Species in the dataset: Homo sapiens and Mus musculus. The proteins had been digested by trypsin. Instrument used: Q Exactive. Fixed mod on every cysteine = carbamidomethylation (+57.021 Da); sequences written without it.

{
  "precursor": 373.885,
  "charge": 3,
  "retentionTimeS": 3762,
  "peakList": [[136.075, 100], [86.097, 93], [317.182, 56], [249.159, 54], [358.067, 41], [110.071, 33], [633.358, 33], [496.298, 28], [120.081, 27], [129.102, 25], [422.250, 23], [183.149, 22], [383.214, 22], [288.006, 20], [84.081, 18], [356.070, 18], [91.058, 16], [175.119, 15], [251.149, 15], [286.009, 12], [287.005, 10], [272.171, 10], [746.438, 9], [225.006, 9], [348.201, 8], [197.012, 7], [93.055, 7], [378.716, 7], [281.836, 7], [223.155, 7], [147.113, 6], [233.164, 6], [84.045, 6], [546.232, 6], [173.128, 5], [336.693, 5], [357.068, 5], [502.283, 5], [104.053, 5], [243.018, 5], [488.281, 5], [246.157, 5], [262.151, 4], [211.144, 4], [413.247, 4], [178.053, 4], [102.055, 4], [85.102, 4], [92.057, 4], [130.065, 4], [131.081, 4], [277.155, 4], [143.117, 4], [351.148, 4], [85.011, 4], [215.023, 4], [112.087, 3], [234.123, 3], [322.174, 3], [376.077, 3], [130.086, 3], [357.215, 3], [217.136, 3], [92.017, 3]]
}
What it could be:
1) YIPLHLHAR, probability 99%
Mods: none
Formula: C53H82N16O11
Explained intensity: 60%
Bond coverage: 7 of 8
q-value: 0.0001
Ions assigned: L/I immonium 86.097, H immonium 110.071, R-NH3 immonium 112.087, Y immonium 136.075, y1 175.119, internal IP-CO 183.149, internal IP 211.144, internal LH-CO 223.155, y2 246.157, a2 249.159, internal LH 251.149, b2 277.155, y7+++ 281.836, y5++ 317.182, internal PLH 348.201, y3 383.214, y7++ 422.250, y4 496.298, y5 633.358, y6 746.438